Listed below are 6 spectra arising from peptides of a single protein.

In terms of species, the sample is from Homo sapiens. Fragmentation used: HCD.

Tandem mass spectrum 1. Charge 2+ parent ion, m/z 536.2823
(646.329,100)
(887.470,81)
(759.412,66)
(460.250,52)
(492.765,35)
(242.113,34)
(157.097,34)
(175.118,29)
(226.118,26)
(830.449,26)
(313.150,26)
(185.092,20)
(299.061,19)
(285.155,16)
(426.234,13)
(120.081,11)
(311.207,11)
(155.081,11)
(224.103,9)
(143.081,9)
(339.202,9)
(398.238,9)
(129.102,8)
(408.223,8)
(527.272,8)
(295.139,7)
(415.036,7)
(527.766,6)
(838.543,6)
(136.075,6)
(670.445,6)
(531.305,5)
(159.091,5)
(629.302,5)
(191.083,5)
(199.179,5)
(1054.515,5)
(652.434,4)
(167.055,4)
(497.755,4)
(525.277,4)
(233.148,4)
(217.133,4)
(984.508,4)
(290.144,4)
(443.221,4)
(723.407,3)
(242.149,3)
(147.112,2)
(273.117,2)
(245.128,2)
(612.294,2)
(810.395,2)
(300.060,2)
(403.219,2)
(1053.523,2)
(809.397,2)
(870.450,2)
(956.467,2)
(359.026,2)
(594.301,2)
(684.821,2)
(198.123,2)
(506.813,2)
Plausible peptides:
1. SPGALWGLDR - 99%
Peak labels: int PG (155.08), a2 (157.10), W immonium (159.09), y1 (175.12), b2 (185.09), b3-H2O (224.10), int PGA (226.12), b3 (242.11), int GAL (242.15), y2-NH3 (273.12), a4 (285.16), y2 (290.14), b4-H2O (295.14), b4 (313.15), int PGAL (339.20), a5 (398.24), b5-H2O (408.22), b5 (426.23), y4-NH3 (443.22), y4 (460.25), y9(2+) (492.77), int PGALW (525.28), precursor-H2O(2+) (527.27), precursor-NH3(2+) (527.77), b6-H2O (594.30), y5-NH3 (629.30), y5 (646.33), y6 (759.41), y7 (830.45), y8-NH3 (870.45), y8 (887.47)

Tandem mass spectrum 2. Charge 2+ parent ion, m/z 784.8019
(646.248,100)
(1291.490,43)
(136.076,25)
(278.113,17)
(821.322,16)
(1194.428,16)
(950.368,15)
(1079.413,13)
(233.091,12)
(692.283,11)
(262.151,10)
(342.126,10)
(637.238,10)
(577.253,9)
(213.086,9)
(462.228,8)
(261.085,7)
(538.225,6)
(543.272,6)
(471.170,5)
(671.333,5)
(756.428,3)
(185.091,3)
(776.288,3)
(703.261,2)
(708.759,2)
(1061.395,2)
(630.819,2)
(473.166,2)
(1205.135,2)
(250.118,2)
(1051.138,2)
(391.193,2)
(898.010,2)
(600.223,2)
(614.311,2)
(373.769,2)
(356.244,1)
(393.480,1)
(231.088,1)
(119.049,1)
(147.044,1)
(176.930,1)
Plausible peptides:
1. YNPDEEEDDAESR - 99%
Peak labels: Y immonium (136.08), int PD-CO (185.09), int PD (213.09), a2 (250.12), b2-NH3 (261.09), y2 (262.15), b2 (278.11), int PDE (342.13), y3 (391.19), y4 (462.23), int PDEE (471.17), b4-NH3 (473.17), y5 (577.25), y11-H2O(2+) (637.24), y11(2+) (646.25), y6 (692.28), y12(2+) (703.26), precursor-NH3(2+) (776.29), y7 (821.32), y8 (950.37), y9-H2O (1061.40), y9 (1079.41), y10 (1194.43), y11 (1291.49)

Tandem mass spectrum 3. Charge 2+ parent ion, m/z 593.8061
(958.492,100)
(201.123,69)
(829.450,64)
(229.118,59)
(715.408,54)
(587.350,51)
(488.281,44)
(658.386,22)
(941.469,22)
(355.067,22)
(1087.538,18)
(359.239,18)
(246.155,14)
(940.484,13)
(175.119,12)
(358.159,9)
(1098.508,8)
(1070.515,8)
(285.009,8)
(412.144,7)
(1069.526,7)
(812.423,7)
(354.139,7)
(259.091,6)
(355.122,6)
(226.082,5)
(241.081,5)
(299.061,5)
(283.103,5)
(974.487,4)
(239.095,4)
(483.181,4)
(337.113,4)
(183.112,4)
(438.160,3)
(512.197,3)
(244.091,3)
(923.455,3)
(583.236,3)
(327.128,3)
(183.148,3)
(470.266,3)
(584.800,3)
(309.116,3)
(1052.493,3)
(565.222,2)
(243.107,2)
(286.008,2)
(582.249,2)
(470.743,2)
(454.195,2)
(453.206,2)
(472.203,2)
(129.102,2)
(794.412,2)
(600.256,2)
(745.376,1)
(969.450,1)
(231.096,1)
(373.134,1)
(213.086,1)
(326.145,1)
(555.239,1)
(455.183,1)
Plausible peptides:
1. VEENGAVEIAR - 99%
Peak labels: y1 (175.12), a2 (201.12), int EN-H2O (226.08), b2 (229.12), int EE-CO (231.10), int EE-H2O (241.08), int NGA (243.11), int EN (244.09), y2 (246.16), int EE (259.09), int EEN-H2O (355.12), b3 (358.16), y3 (359.24), int EEN (373.13), b4-H2O (454.20), y4-H2O (470.27), y9-H2O(2+) (470.74), b4 (472.20), y4 (488.28), b5-NH3 (512.20), b6-H2O (582.25), b6-NH3 (583.24), precursor-H2O(2+) (584.80), y5 (587.35), b6 (600.26), y6 (658.39), y7 (715.41), y8-NH3 (812.42), y8 (829.45), y9-H2O (940.48), y9 (958.49), y10-H2O (1069.53), y10-NH3 (1070.52), y10 (1087.54)

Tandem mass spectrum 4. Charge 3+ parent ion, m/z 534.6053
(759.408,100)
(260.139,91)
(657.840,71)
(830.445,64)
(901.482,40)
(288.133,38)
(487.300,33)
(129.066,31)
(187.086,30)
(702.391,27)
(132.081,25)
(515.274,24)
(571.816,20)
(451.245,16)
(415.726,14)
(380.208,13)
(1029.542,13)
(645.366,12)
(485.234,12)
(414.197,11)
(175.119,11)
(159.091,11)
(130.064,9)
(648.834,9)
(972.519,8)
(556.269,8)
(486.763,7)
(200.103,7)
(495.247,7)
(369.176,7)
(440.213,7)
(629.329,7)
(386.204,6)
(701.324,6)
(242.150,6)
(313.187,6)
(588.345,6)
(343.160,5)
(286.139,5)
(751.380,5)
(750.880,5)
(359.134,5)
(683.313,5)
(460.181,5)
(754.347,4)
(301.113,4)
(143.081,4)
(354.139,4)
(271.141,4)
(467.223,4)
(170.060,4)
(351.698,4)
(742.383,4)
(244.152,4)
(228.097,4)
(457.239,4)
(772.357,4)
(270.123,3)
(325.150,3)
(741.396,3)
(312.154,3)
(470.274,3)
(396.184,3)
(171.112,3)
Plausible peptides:
1. TWGDLGAAAGGGTPSKGV - 90%
Peak labels: int GA (129.07), int AA (143.08), W immonium (159.09), int LG (171.11), int GAA (200.10), y5(2+) (244.15), a2 (260.14), b2-H2O (270.12), int GAAA (271.14), b2 (288.13), y8(2+) (351.70), y9(2+) (380.21), y10(2+) (415.73), y11(2+) (451.25), b4 (460.18), y5-NH3 (470.27), y12(2+) (486.76), y5 (487.30), y13(2+) (515.27), y14(2+) (571.82), y6 (588.35), y15(2+) (629.33), y7 (645.37), y16-H2O(2+) (648.83), y16(2+) (657.84), b7-H2O (683.31), b7 (701.32), y8 (702.39), y9-H2O (741.40), y9-NH3 (742.38), y17(2+) (750.88), y17(2+) 13C (751.38), b8-H2O (754.35), y9 (759.41), b8 (772.36), y10 (830.45), y11 (901.48), y12 (972.52), y13 (1029.54)

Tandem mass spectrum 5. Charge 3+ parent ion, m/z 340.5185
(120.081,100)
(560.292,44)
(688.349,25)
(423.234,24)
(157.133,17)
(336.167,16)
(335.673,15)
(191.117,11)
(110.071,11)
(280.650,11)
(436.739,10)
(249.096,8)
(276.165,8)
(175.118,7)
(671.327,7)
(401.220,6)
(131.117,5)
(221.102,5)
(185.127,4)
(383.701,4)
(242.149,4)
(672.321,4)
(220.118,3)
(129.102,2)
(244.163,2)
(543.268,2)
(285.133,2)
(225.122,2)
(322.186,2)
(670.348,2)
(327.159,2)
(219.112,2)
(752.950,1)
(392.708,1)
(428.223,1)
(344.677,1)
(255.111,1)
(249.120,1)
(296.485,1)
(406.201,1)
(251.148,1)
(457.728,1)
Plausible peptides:
1. FALQHFTR - 99%
Peak labels: H immonium (110.07), F immonium (120.08), int AL-CO (157.13), y1 (175.12), int AL (185.13), a2 (191.12), b2 (219.11), int LQ (242.15), y2 (276.17), y4(2+) (280.65), int HF (285.13), y5-H2O(2+) (335.67), y5-NH3(2+) (336.17), y5(2+) (344.68), y6-NH3(2+) (392.71), y6(2+) (401.22), y3 (423.23), y7-NH3(2+) (428.22), y7(2+) (436.74), y4-NH3 (543.27), y4 (560.29), y5-NH3 (671.33), y5 (688.35)

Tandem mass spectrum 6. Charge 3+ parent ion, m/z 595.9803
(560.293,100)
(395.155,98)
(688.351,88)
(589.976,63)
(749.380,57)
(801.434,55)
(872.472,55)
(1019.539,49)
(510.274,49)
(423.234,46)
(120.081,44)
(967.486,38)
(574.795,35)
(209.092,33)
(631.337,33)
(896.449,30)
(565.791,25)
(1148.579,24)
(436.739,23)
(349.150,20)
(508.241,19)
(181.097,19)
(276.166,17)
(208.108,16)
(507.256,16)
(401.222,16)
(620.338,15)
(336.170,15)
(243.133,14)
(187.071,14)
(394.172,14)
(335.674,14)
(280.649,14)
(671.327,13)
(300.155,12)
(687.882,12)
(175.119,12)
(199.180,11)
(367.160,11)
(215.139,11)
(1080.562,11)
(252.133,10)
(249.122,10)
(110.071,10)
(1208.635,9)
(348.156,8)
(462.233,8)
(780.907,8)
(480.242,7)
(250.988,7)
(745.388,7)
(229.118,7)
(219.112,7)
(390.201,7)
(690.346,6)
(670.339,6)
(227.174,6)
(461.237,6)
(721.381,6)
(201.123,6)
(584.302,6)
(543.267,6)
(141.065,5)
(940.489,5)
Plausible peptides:
1. QPADLLEFALQHFTR - 99%
Peak labels: H immonium (110.07), F immonium (120.08), y1 (175.12), int AD (187.07), int LL-CO (199.18), int DL-CO (201.12), b2-H2O (208.11), b2-NH3 (209.09), int LE-CO (215.14), int FA (219.11), int LL (227.17), int DL (229.12), int LE (243.13), int FT (249.12), y2 (276.17), y4(2+) (280.65), int ADL (300.16), y5-H2O(2+) (335.67), y5-NH3(2+) (336.17), int EFA (348.16), int LEF (390.20), b4-H2O (394.17), b4-NH3 (395.16), y6(2+) (401.22), y3 (423.23), y7(2+) (436.74), int LEFA (461.24), b5-H2O (507.26), b5-NH3 (508.24), y8(2+) (510.27), y4-NH3 (543.27), y4 (560.29), y9-H2O(2+) (565.79), y9(2+) (574.80), precursor-H2O(3+) (589.98), b6-H2O (620.34), y10(2+) (631.34), y5-H2O (670.34), y5-NH3 (671.33), y11(2+) (687.88), y5 (688.35), y12(2+) (745.39), b7-H2O (749.38), y13(2+) (780.91), y6 (801.43), y7 (872.47), b8-H2O (896.45), b9-H2O (967.49), y8 (1019.54), b10-H2O (1080.56), y9 (1148.58), b11-H2O (1208.64)

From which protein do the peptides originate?
cAMP-dependent protein kinase type II-beta regulatory subunit (PRKAR2B, P31323).

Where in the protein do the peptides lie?
QPADLLEFALQHFTR (24-38), FALQHFTR (31-38), TWGDLGAAAGGGTPSKGV (57-74), YNPDEEEDDAESR (120-132), SPGALWGLDR (240-249), VEENGAVEIAR (333-343).

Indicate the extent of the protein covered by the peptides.
67/418 residues (16%).